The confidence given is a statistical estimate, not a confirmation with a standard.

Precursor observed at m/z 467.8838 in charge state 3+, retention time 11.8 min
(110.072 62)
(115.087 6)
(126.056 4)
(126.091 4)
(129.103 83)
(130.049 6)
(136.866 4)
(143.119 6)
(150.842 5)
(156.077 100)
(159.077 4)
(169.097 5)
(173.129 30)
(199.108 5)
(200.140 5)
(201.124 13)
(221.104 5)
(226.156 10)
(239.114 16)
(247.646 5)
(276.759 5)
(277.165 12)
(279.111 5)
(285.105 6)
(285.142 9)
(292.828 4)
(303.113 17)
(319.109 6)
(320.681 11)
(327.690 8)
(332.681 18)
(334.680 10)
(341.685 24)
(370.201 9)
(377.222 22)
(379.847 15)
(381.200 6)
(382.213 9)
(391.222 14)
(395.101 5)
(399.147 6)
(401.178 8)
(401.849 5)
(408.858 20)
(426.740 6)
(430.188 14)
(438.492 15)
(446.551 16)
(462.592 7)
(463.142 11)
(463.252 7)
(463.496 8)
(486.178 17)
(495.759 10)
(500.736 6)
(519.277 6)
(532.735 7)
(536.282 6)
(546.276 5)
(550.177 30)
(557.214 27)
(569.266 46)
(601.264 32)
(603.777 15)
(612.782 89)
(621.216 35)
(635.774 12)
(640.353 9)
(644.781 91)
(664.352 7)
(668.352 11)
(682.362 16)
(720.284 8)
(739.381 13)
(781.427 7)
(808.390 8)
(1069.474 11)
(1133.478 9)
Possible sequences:
#1 ISHRSTVASC[+57.0215]M[+15.9949]H - 99%
Calculated mass: 1400.6289 Da; Error: +0.5 ppm; Explained intensity: 66%; Backbone bonds with an ion: 10 of 11; Organism: Homo sapiens; Precursor neutral mass: 1400.630 Da
Identified fragments: 110.07 = imm H, 156.08 = y1, 159.08 = internal AS, 173.13 = a2, 201.12 = b2, 239.11 = y2-CH4SO, 247.65 = b4²⁺, 285.11 = y2-H2O, 303.11 = y2, 319.11 = internal ASC[+57.0215], 332.68 = b6-H2O²⁺, 341.69 = b6²⁺, 381.20 = internal SHR, 382.21 = b7-H2O²⁺, 391.22 = b7²⁺, 399.15 = y3-CH4SO, 401.18 = y10³⁺, 426.74 = b8²⁺, 430.19 = y11³⁺, 446.55 = p-CH4SO³⁺, 463.14 = y3, 486.18 = y4-CH4SO, 500.74 = y9-CH4SO²⁺, 532.74 = y9²⁺, 550.18 = y4, 557.21 = y5-CH4SO, 569.27 = y10-CH4SO²⁺, 601.26 = y10²⁺, 612.78 = y11-CH4SO²⁺, 621.22 = y5, 635.77 = y11-H2O²⁺, 644.78 = y11²⁺, 664.35 = b6-H2O, 682.36 = b6, 720.28 = y6, 781.43 = b7

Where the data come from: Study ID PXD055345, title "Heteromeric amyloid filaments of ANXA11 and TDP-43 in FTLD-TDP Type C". This sample is of Homo sapiens origin. Sarkosyl-insoluble filaments were extracted from cortex of individuals with FTLD-TDP Type C and analysed by chymotryptic peptide mass spectrometry. The aim was to identify the proteins that make up the filaments, including ANXA11 together with TDP-43. Runs are STAGE-tip peptide fractions from two individuals. For digestion, chymotrypsin was used. The instrument in this experiment was Q Exactive Plus; ions were fragmented by HCD.